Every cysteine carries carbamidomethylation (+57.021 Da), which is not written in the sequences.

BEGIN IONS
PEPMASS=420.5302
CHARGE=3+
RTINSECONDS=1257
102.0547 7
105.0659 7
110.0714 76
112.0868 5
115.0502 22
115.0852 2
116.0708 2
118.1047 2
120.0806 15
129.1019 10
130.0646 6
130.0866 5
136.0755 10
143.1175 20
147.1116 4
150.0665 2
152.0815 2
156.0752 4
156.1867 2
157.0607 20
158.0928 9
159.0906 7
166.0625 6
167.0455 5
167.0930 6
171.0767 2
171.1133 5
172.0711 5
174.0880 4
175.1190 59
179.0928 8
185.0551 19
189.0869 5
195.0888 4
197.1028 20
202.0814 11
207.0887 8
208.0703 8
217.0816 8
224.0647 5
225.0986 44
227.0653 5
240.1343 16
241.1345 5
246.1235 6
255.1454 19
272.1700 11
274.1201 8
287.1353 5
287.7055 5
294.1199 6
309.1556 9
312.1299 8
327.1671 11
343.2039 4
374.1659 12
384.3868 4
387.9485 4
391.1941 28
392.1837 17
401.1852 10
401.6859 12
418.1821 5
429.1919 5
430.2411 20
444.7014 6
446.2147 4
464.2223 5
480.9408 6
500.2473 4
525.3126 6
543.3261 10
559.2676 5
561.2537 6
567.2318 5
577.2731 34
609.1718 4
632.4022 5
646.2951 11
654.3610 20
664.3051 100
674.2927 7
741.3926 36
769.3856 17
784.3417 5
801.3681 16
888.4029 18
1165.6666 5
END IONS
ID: SNGLSHSWSER (0.99)
Modifications: none
Formula: C52H78N18O19
Matched intensity: 58%
Order taken from the database: S1-N2, G3-L4, S9-E10
Marked peaks: Imm-E at 102.0547; Imm-H at 110.0714; Imm-R-NH3 at 112.0868; int GL-CO at 143.1175; y1-NH3 at 158.0928; Imm-W at 159.0906; int GL at 171.1133; int NG at 172.0711; a2 at 174.0880; y1 at 175.1190; b2-NH3 at 185.0551; int SE-CO at 189.0869; int SH-CO at 197.1028; b2 at 202.0814; int SH-H2O at 207.0887; int SE at 217.0816; int SH at 225.0986; int SW-CO at 246.1235; int SW at 274.1201; y2-NH3 at 287.1353; int SHS-H2O at 294.1199; int SHS at 312.1299; y3-NH3 at 374.1659; y3 at 391.1941; y6-H2O++ at 392.1837; y6++ at 401.1852; y7++ at 444.7014; y4-H2O at 559.2676; y4 at 577.2731; y5-H2O at 646.2951; y5 at 664.3051; y6-NH3 at 784.3417; y6 at 801.3681; y7 at 888.4029

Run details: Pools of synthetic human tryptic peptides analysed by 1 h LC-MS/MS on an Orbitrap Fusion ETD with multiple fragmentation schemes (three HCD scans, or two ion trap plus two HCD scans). Sample details: run type: standard. Fragmentation was carried out by HCD. These are synthetic peptides, not a digest.